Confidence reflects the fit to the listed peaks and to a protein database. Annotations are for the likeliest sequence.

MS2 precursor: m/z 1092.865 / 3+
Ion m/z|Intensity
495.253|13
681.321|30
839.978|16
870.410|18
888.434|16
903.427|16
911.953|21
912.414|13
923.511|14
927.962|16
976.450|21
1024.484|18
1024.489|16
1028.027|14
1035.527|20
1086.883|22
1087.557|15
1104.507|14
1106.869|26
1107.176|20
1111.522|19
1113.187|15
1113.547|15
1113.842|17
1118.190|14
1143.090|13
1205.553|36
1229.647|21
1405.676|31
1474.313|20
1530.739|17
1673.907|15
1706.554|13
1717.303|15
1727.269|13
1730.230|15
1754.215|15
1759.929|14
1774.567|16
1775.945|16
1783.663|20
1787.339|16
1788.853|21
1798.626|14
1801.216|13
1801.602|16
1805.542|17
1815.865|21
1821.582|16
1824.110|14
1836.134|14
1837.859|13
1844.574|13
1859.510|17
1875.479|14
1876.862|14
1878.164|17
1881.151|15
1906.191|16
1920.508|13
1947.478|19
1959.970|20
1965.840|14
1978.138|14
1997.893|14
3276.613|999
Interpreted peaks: 495.25 is y5, 681.32 is y7 +GE, 1104.51 is y10 +EFF, 1205.55 is y11 +T, 1405.68 is y13 +SI, 1876.86 is y17, 1024.48 is y20 2+ +GGG, 1229.65 is b12, 1086.88 is parent-H2O 3+, 3276.61 is parent
ID: LTTGSNNLDSLLGGGLETQSITEFFGEFGSGK
Match probability: 60%
Other candidates: other, 40%

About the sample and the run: The sample comes from Cuniculiplasma divulgatum. Sample details: strain: S5 (JCM 30642T); material: cells; medium: modified DSMZ medium 88. The peptides result from digestion with trypsin.